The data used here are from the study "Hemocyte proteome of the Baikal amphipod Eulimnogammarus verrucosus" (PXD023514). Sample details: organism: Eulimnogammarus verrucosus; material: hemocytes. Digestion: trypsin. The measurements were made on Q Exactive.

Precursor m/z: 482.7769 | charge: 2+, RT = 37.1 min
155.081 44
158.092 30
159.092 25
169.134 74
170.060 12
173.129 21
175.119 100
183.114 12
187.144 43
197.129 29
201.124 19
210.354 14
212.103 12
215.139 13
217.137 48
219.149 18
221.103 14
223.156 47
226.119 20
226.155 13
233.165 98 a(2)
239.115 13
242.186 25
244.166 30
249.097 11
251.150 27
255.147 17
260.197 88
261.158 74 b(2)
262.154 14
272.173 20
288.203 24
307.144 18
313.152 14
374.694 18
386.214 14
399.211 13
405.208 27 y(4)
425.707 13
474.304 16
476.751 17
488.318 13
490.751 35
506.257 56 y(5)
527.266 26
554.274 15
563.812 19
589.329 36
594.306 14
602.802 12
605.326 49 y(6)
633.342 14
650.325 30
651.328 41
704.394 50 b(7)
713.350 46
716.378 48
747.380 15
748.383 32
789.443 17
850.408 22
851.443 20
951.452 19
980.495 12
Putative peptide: IFVVTGSNK 0.98
PTMs: none
Formula: C44H73N11O13
Calculated mass: 963.5389 Da
Precursor mass error: +0.3 ppm
Cleavages seen: 5 of 8